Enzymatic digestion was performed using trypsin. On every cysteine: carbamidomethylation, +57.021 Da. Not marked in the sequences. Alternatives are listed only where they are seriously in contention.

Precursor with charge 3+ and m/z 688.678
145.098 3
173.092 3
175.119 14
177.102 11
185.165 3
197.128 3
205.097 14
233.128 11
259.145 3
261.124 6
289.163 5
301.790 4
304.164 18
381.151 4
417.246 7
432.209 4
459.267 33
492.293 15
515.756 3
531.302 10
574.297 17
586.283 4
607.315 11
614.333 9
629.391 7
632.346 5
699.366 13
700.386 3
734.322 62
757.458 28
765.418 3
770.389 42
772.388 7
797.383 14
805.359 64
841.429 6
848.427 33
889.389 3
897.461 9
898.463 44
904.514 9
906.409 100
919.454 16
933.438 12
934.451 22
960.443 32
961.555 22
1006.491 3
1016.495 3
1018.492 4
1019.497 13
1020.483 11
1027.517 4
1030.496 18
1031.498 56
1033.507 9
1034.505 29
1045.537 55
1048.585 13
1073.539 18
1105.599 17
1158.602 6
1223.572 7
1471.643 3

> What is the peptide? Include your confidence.
KSTDPGIAAGFITACDGLNR (very strong, 99%)

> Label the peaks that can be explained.
145.098 [int TA-CO]; 173.092 [int TA]; 175.119 [y1+]; 177.102 [int GF-CO]; 205.097 [int GF]; 289.163 [y2+]; 432.209 [b4+]; 459.267 [y4+]; 574.297 [y5+]; 586.283 [b6+]; 699.366 [b7+]; 734.322 [y6+]; 805.359 [y7+]; 841.429 [b9+]; 889.389 [y8-NH3+]; 898.463 [b10+]; 906.409 [y8+]; 1019.497 [y9+]; 1027.517 [b11-H2O+]; 1045.537 [b11+]; 1158.602 [b12+]; 1223.572 [y11+]
Further peaks fit a co-eluting peptide: RQFVTTDANPYYDAFVR, 3+, precursor 688.34. Ions: 492.293 [y4+]; 531.302 [b4+]; 607.315 [y5+]; 848.427 [b7+]; 1030.496 [y8+]; 1033.507 [b9+]